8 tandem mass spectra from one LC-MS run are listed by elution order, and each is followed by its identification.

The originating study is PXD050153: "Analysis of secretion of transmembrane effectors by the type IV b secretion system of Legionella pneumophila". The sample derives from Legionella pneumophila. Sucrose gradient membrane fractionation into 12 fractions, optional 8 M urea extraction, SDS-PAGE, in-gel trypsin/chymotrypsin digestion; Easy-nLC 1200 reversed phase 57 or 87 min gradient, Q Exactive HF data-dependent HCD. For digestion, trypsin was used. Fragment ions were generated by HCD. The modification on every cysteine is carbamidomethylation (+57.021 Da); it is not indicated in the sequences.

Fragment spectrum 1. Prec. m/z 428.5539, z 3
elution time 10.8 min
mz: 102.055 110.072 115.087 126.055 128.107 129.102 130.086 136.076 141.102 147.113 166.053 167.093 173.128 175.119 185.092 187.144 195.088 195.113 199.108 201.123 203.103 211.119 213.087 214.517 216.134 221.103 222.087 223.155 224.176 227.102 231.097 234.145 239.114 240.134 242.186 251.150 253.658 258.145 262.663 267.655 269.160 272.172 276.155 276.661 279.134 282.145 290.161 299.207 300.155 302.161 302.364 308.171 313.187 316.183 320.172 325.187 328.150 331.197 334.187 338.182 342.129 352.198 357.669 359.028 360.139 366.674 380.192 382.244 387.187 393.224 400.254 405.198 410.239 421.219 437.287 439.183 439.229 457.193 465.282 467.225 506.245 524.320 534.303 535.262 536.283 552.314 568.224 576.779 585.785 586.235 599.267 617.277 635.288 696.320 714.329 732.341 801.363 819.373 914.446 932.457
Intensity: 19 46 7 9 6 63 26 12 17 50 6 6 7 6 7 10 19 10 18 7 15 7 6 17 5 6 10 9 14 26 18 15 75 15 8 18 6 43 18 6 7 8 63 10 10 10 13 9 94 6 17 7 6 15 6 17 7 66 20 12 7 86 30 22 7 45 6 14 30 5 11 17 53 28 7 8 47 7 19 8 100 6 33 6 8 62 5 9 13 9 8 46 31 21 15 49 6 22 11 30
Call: ITHLSPETEEK
Assignment confidence: almost certain
Next best: none
Calculated mass: 1282.6405 Da; Bond coverage: 10 of 10; Order taken from the database: none
Peak identities:
imm E	102.055
imm H	110.072
y1-H2O	129.102
y1-NH3	130.086
y1	147.113
int. LS-CO	173.128
int. SP	185.092
a2	187.144
int. PE-CO	199.108
int. LS	201.123
y3++	203.103
int. TH-CO	211.119
int. ET-H2O	213.087
int. TH-H2O	221.103
int. HL-CO	223.155
int. PE	227.102
int. ET	231.097
int. TH	239.114
int. HL	251.150
y2-H2O	258.145
b5-H2O++	267.655
y2	276.155
b5++	276.661
b6-H2O++	316.183
int. HLS-H2O	320.172
b6++	325.187
int. PET	328.150
b3-H2O	334.187
int. HLS	338.182
int. ETE-H2O	342.129
b3	352.198
y6-H2O++	357.669
int. ETE	360.139
y6++	366.674
y3-H2O	387.187
y3	405.198
a4	437.287
int. THLS	439.229
int. PETE	457.193
b4	465.282
y4	506.245
a5	524.320
b5-H2O	534.303
y9++	535.262
b5	552.314
y10-H2O++	576.779
y10++	585.785
int. PETEE	586.235
y5-H2O	617.277
y5	635.288
y6-H2O	714.329
y6	732.341
y7-H2O	801.363
y7	819.373
y8-H2O	914.446
y8	932.457

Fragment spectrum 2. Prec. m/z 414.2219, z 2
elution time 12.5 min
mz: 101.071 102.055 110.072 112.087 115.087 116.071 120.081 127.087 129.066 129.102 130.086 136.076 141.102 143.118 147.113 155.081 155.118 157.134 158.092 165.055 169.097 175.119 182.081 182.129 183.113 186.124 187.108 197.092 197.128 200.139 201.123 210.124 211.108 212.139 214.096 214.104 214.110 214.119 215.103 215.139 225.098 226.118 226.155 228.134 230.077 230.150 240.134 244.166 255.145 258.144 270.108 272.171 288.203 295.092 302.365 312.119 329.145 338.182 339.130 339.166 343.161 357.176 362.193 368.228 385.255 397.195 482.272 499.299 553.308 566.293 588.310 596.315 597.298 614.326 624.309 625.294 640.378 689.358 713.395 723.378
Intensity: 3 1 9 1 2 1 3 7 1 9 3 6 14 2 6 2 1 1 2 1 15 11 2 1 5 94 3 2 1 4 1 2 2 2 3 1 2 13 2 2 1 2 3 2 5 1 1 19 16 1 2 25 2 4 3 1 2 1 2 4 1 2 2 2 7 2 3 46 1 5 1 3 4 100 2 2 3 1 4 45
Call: NVDNIPR
Assignment confidence: almost certain
Next best: none
Calculated mass: 826.4297 Da; Bond coverage: 6 of 6; Order taken from the database: none
Peak identities:
imm R-NH3	112.087
y1-NH3	158.092
y1	175.119
a2	186.124
int. VD-CO	187.108
b2-NH3	197.092
int. NI-CO	200.139
b2	214.119
int. VD	215.103
int. NI	228.134
int. DN	230.077
y2-NH3	255.145
y2	272.171
b3-NH3	312.119
b3	329.145
int. DNI	343.161
y3-NH3	368.228
y3	385.255
y4-NH3	482.272
y4	499.299
y5-H2O	596.315
y5-NH3	597.298
y5	614.326
y6	713.395

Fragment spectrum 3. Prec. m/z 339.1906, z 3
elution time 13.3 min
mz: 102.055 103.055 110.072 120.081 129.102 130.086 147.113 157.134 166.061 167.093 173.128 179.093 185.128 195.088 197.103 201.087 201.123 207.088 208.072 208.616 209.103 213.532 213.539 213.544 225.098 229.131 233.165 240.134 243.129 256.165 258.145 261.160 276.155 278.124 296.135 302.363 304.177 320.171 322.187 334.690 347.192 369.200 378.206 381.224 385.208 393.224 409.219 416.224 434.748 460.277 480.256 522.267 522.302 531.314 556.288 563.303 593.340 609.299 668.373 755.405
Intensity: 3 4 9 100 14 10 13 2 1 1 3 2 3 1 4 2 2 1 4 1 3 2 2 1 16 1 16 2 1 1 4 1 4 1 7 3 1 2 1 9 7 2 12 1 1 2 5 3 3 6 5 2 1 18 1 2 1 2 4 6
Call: FISHALAEK
Assignment confidence: almost certain
Next best: none
Calculated mass: 1014.5498 Da; Bond coverage: 8 of 8; Order taken from the database: none
Peak identities:
imm E	102.055
imm H	110.072
imm F	120.081
y1-H2O	129.102
y1-NH3	130.086
y1	147.113
int. AL-CO	157.134
int. IS-CO	173.128
int. AL	185.128
int. SH-CO	197.103
int. AE	201.087
int. IS	201.123
int. SH-H2O	207.088
int. HA	209.103
int. SH	225.098
a2	233.165
b4++	243.129
int. ALA	256.165
y2-H2O	258.145
b2	261.160
y2	276.155
int. SHA-H2O	278.124
int. SHA	296.135
int. HAL	322.187
y6++	334.690
y3	347.192
y7-H2O++	369.200
y7++	378.206
int. ALAE	385.208
int. HALA	393.224
int. ISHA	409.219
y8++	434.748
y4	460.277
y5	531.314
b5	556.288
y6	668.373
y7	755.405

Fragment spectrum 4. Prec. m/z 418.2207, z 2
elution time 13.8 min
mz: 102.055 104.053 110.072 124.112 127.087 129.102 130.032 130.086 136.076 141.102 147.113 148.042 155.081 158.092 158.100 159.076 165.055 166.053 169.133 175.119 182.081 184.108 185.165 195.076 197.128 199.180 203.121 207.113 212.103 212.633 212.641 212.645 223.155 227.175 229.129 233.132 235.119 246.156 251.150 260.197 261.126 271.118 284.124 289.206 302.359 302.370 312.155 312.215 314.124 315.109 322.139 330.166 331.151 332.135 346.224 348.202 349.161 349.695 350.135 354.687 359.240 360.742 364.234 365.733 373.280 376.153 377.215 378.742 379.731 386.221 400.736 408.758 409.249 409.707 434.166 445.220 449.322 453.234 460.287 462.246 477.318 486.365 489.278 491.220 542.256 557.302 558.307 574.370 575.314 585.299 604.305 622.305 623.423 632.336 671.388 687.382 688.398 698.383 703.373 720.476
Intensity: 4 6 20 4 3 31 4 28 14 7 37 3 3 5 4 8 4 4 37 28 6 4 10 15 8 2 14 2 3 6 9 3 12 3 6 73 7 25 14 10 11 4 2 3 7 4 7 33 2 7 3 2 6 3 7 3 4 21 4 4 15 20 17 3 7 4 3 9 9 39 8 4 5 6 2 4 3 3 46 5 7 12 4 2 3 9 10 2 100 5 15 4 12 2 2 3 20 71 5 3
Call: M[Oxidation]LDTIAR
Assignment confidence: almost certain
Next best: none
Calculated mass: 834.4269 Da; Bond coverage: 6 of 6; Order taken from the database: none
Peak identities:
imm M	104.053
y1-NH3	158.092
y1	175.119
b2-CH4SO	197.128
y2-NH3	229.129
a2	233.132
y2	246.156
b2	261.126
b3-CH4SO	312.155
int. LDT	330.166
y3	359.240
b3	376.153
precursor-CH4SO++	386.221
precursor-NH3++	409.707
y4	460.287
y5-H2O	557.302
y5	575.314
y6	688.398

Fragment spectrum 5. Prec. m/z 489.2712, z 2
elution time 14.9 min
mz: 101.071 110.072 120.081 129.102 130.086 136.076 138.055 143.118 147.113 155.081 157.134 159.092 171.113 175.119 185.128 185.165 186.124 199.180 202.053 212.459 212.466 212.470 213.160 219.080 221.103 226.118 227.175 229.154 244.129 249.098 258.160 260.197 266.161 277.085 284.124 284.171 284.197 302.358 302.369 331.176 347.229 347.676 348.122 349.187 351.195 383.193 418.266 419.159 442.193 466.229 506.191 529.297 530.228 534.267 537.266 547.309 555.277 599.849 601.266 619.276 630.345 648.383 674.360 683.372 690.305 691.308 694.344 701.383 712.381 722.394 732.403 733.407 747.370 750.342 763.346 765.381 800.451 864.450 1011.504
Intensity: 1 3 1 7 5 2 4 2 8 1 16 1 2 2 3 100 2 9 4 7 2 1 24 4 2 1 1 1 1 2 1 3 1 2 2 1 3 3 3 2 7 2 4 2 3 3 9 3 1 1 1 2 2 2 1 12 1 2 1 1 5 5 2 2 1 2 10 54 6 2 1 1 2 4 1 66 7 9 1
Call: LVAM[Oxidation]EASLK
Assignment confidence: almost certain
Next best: none
Calculated mass: 976.5263 Da; Bond coverage: 8 of 8; Order taken from the database: none
Peak identities:
y1-H2O	129.102
y1-NH3	130.086
int. VA-CO	143.118
y1	147.113
int. VA	171.113
a2	185.165
b2	213.160
int. AM[Oxidation]	219.080
y2	260.197
int. M[Oxidation]E	277.085
b3	284.197
y3	347.229
y6++	347.676
int. AM[Oxidation]E	348.122
y7-CH4SO++	351.195
y7++	383.193
y4	418.266
int. AM[Oxidation]EA	419.159
y5-H2O	529.297
y5	547.309
y6-CH4SO	630.345
y6	694.344
y7-CH4SO	701.383
y7-H2O	747.370
y7	765.381
y8-CH4SO	800.451
y8	864.450

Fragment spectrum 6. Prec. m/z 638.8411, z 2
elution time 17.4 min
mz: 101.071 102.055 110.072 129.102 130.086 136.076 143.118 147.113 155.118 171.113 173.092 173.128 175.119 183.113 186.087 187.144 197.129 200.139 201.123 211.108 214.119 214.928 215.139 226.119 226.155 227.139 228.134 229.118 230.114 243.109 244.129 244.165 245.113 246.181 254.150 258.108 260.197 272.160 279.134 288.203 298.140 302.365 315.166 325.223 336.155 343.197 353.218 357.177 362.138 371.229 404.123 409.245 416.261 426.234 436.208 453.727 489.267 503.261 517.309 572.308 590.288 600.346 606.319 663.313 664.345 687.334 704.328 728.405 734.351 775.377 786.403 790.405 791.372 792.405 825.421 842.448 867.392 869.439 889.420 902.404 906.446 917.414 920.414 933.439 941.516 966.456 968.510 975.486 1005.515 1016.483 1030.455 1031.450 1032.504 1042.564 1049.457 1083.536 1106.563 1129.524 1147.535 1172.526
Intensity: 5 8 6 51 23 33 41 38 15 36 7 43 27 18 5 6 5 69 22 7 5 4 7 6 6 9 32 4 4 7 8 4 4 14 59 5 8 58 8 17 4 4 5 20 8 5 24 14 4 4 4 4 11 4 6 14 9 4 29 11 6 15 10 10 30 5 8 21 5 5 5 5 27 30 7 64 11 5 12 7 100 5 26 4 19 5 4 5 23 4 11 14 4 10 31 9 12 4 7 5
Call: GLTVNQM[Oxidation]TQLR
Assignment confidence: almost certain
Next best: none
Calculated mass: 1275.6605 Da; Bond coverage: 9 of 10; Order taken from the database: G1-L2
Peak identities:
imm Q	101.071
a2	143.118
b2	171.113
y1	175.119
a3	244.165
b3-H2O	254.150
b3	272.160
y2	288.203
int. TVN	315.166
b4-H2O	353.218
b4	371.229
y3	416.261
y7++	453.727
y8++	503.261
y4	517.309
y5-CH4SO	600.346
y5	664.345
y6-CH4SO	728.405
y6-NH3	775.377
y6	792.405
y7-CH4SO	842.448
y7-NH3	889.420
y7	906.446
y8-CH4SO	941.516
y8	1005.515
y9-CH4SO	1042.564
y9	1106.563
Probable second peptide in the scan: KDVM[Oxidation]VDYYVK (2+, m/z 638.32): y1 147.113, b2 244.129, y2 246.181, b3 343.197, y3 409.245, y4 572.308, y5 687.334, b6 704.328, y6 786.403, b7 867.392, y7 933.439, b8 1030.455, y8 1032.504, b9 1129.524, y9 1147.535

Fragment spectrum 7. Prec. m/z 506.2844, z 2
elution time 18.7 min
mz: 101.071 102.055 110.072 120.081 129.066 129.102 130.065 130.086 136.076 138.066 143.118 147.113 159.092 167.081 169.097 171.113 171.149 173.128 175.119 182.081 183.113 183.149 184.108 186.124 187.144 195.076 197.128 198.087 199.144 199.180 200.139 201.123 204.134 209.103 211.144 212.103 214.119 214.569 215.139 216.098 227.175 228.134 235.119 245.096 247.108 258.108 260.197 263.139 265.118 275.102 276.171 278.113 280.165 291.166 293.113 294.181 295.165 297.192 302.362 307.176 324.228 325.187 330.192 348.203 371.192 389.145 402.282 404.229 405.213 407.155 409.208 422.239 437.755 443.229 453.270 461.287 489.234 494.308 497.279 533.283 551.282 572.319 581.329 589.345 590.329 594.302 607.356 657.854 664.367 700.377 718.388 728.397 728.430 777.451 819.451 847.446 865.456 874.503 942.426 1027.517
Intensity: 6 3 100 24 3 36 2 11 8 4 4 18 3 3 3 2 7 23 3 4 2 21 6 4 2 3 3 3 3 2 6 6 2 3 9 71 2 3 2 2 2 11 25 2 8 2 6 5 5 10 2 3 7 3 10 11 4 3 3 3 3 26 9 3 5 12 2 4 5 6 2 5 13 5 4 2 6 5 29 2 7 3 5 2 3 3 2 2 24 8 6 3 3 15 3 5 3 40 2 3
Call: HPILEQFK
Assignment confidence: almost certain
Next best: none
Calculated mass: 1010.5549 Da; Bond coverage: 7 of 7; Order taken from the database: none
Peak identities:
imm Q	101.071
imm E	102.055
imm H	110.072
imm F	120.081
y1-H2O	129.102
y1-NH3	130.086
y1	147.113
int. PI-CO	183.149
int. IL-CO	199.180
int. PI	211.144
int. IL	227.175
b2	235.119
int. EQ	258.108
y2-H2O	276.171
y2	294.181
int. PIL	324.228
b3-H2O	330.192
b3	348.203
int. LEQ	371.192
y3-H2O	404.229
y3-NH3	405.213
y3	422.239
y7++	437.755
int. PILE	453.270
b4	461.287
precursor-H2O++	497.279
y4	551.282
b5-H2O	572.319
int. PILEQ	581.329
b5	590.329
y5	664.367
b6-H2O	700.377
b6	718.388
int. PILEQF	728.397
y6	777.451
b7-H2O	847.446
b7	865.456
y7	874.503

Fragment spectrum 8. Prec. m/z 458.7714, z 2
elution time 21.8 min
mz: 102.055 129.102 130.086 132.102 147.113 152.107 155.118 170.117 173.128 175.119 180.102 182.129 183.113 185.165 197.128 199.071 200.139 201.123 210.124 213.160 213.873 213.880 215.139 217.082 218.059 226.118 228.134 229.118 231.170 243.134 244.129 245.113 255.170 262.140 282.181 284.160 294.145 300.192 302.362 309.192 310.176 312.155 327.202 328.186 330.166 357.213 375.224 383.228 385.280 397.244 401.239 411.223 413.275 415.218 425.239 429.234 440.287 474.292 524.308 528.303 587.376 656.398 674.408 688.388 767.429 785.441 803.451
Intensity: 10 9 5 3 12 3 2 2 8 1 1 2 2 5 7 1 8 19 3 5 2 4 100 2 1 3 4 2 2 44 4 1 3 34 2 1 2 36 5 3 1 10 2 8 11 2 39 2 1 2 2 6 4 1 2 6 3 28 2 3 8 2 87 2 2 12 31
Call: LESIVIDK
Assignment confidence: almost certain
Next best: none
Calculated mass: 915.5277 Da; Bond coverage: 7 of 7; Order taken from the database: none
Peak identities:
imm E	102.055
y1-H2O	129.102
y1-NH3	130.086
y1	147.113
int. SI-CO	173.128
int. SI-H2O	183.113
int. IV-CO	185.165
int. ES-H2O	199.071
int. SI	201.123
int. IV	213.160
a2	215.139
int. ES	217.082
int. ID	229.118
b2	243.134
y2-H2O	244.129
y2-NH3	245.113
y2	262.140
int. SIV-H2O	282.181
int. SIV	300.192
b3-H2O	312.155
int. VID	328.186
b3	330.166
y3-H2O	357.213
y3	375.224
int. SIVI	413.275
b4-H2O	425.239
int. ESIV	429.234
y4	474.292
b5-H2O	524.308
y5	587.376
y6-H2O	656.398
y6	674.408
y7-H2O	785.441
y7	803.451